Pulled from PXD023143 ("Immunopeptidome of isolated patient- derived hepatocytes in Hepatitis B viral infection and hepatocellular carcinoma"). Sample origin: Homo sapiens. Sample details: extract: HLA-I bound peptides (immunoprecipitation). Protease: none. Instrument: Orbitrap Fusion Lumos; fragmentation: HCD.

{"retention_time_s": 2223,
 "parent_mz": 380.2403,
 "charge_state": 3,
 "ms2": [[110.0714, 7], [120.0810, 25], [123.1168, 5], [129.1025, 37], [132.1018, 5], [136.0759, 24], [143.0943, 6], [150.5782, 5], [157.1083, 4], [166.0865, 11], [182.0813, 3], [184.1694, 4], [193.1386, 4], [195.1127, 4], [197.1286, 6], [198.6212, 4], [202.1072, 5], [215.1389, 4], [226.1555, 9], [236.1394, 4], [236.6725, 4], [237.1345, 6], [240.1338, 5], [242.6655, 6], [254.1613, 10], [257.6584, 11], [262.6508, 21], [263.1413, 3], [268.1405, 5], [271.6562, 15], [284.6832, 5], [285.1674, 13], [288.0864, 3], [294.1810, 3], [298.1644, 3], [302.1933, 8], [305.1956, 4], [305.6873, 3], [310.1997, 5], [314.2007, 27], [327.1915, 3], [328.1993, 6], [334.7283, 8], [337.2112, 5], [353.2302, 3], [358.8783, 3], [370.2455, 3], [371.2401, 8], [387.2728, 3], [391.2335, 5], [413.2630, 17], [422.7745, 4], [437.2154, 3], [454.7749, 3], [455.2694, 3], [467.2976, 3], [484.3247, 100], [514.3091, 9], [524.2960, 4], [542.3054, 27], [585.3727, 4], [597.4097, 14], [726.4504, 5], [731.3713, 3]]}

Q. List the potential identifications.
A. RQKEIPRVL
Conf.: firm
Other candidates: none

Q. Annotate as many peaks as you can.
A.
| m/z | ion |
|---|---|
| 132.1018 | y(1) |
| 198.6212 | b(3)-NH3++ |
| 242.6655 | y(4)++ |
| 254.1613 | int(PR) |
| 262.6508 | b(4)-H2O++ |
| 263.1413 | b(4)-NH3++ |
| 268.1405 | b(2)-NH3 |
| 271.6562 | b(4)++ |
| 285.1674 | b(2) |
| 328.1993 | b(5)++ |
| 353.2302 | int(PRV) |
| 370.2455 | y(3)-NH3 |
| 387.2728 | y(3) |
| 413.2630 | b(3) |
| 454.7749 | b(7)++ |
| 467.2976 | y(4)-NH3 |
| 484.3247 | y(4) |
| 514.3091 | a(4) |
| 524.2960 | b(4)-H2O |
| 542.3054 | b(4) |
| 597.4097 | y(5) |
| 726.4504 | y(6) |

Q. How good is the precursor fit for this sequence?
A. The deviation from the calculated m/z of 380.2400 is +0.7 ppm.

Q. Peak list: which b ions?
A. b2, b3, b4, b5 and b7.